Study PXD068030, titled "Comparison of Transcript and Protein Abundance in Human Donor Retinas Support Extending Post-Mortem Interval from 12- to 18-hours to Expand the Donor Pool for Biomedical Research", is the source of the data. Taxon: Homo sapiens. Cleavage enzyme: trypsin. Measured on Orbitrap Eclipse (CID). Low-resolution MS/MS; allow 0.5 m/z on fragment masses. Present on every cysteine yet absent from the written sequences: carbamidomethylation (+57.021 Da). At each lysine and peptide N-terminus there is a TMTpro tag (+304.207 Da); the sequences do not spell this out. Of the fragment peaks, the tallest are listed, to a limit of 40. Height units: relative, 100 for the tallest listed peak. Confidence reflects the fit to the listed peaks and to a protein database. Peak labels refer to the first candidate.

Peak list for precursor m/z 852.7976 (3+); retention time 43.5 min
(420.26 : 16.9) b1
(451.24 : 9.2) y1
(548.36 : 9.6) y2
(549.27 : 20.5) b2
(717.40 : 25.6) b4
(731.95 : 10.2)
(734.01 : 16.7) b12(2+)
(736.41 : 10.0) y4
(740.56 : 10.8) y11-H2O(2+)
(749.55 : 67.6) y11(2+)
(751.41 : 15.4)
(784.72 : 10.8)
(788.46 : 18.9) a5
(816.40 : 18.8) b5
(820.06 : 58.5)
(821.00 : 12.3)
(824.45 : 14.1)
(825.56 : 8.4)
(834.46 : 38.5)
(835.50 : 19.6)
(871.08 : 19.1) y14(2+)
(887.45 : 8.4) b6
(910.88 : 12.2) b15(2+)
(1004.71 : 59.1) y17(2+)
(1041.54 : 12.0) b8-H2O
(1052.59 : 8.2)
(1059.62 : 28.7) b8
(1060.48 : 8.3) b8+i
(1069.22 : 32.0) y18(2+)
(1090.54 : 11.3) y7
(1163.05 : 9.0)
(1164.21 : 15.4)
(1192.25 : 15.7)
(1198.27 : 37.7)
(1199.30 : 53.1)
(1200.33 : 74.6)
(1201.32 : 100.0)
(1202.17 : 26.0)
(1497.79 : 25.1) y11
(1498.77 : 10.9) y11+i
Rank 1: DEPAVATAPPGRPQEMGPK (99%)
Formula: C99[13C]14H184N26[15N]4O34S
Calculated mass: 2555.3663 Da
Precursor error: +1.8 ppm
Explained intensity: 46%
Protein match: Isoform 4 of Cyclic nucleotide-gated channel beta-1 (CNGB1, Q14028-4)
Protein's organism: Homo sapiens
Observed mass: 2555.371 Da
Stretches of unproven order: P3-A4, T7-A8, P9-R12, P13-E15, M16-G17